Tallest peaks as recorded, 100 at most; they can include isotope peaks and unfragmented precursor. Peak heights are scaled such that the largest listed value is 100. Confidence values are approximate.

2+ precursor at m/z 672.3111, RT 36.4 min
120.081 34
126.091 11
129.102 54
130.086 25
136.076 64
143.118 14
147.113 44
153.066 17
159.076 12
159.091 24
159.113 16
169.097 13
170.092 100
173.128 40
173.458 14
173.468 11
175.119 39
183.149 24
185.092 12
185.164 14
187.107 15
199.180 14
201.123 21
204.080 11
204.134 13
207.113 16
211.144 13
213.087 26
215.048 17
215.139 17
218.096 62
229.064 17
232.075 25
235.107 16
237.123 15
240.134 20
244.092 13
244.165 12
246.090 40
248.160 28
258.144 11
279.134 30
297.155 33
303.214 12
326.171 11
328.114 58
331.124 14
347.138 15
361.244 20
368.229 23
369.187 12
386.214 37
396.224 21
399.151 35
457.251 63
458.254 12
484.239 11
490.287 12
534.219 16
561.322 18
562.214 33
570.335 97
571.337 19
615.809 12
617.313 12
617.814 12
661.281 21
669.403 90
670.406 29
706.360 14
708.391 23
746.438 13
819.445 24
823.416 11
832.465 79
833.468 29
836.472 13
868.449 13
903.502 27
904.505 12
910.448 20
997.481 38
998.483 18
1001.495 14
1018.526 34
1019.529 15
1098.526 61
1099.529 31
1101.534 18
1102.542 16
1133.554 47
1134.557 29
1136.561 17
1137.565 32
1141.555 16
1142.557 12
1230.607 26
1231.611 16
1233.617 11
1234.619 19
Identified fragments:
mz,ion
120.081,immonium F
129.102,y(1)-H2O
130.086,y(1)-NH3
147.113,y(1)
218.096,a(2)
229.064,b(2)-NH3
246.090,b(2)
248.160,y(2)
347.138,b(3)
361.244,y(3)
490.287,y(4)
561.322,y(5)
708.391,y(6)
823.416,y(7)
910.448,y(8)
997.481,y(9)
998.483,y(9) iso1
1098.526,y(10)
1099.529,y(10) iso1
Suggested sequence: NMTSSDFAEITK - 99%
Modifications: none; Chemical formula: C56H90N14O22S; Explained intensity: 23%; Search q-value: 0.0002; Observed mass: 1342.608 Da; Stretches of unproven order: N1-M2
Further peaks fit a co-eluting peptide: IPDDAYVIAPNR (2+, m/z 672.35): y(1) 175.119, b(2) 211.144, b(3) 326.171, y(3) 386.214, y(4) 457.251, y(5) 570.335, y(6) 669.403, y(7) 832.465, y(8) 903.502, y(9) 1018.526, y(10) 1133.554, y(11) 1230.607

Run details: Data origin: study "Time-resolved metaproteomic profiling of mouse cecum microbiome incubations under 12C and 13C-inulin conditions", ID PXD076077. Proteins were cut into peptides with trypsin. The measurements used Orbitrap Fusion as the mass spectrometer and HCD for fragmentation.